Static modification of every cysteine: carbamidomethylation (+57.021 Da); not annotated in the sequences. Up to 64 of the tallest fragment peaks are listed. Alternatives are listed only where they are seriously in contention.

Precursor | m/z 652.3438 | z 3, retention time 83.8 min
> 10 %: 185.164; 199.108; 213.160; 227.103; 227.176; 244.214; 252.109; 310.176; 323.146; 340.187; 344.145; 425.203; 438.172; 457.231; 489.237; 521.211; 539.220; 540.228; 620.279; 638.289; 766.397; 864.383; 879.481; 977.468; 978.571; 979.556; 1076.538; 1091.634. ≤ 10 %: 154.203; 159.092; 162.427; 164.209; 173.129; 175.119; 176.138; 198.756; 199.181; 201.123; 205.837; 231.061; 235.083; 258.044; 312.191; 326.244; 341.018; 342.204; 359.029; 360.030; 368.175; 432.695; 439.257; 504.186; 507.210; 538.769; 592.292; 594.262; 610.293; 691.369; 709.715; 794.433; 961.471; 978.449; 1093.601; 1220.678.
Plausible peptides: {"NHADTVPELVILLDDYK": 0.99}
Elemental formula: C88H139N21O29
Monoisotopic mass: 1954.0048 Da
Matched intensity: 85%
Bonds covered: 13 of 16
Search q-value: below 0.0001
Protein match: COP9 signalosome complex subunit 1, putative (EHI_182890, A0A8U0WPD1)
Organism: Entamoeba histolytica
Ion assignments: b6 (638.289), b8 (864.383), y7 (879.481), b6-H2O (620.279), y6 (766.397), internal PE (227.103), b9 (977.468), y2 (310.176), y4 (540.228), b10 (1076.538), internal LV-CO (185.164), internal PEL (340.187), b5-H2O (521.211), b9++ (489.237), y3 (425.203), b5 (539.220), b2 (252.109), internal IL (227.176), internal PE-CO (199.108), y9 (1091.634), internal LDD (344.145), b4 (438.172), internal LV (213.160), b3 (323.146), internal LLDD (457.231), internal IL-CO (199.181), internal TV (201.123), b10++ (538.769), internal LDDY (507.210), internal VPEL (439.257), a6 (610.293), internal TV-CO (173.129), b8++ (432.695), b7++ (368.175), y10 (1220.678), b2-NH3 (235.083), internal LVI (326.244), internal DD (231.061), internal ELV (342.204)

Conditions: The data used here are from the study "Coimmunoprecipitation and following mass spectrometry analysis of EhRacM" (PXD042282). The origin of the sample is Entamoeba histolytica HM-1:IMSS. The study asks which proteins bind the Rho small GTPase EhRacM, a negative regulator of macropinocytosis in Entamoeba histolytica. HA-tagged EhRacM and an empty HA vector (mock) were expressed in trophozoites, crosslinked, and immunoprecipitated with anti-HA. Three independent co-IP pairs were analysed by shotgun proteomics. Experimental condition: strain: HM-1:IMSS; material: trophozoites; genotype: empty vector (pEhEx-HA mock); treatment: DSP crosslinking; medium: BIS medium; extract: anti-HA co-immunoprecipitation eluate. The enzyme used for digestion was trypsin. Data acquired on Orbitrap Fusion Lumos.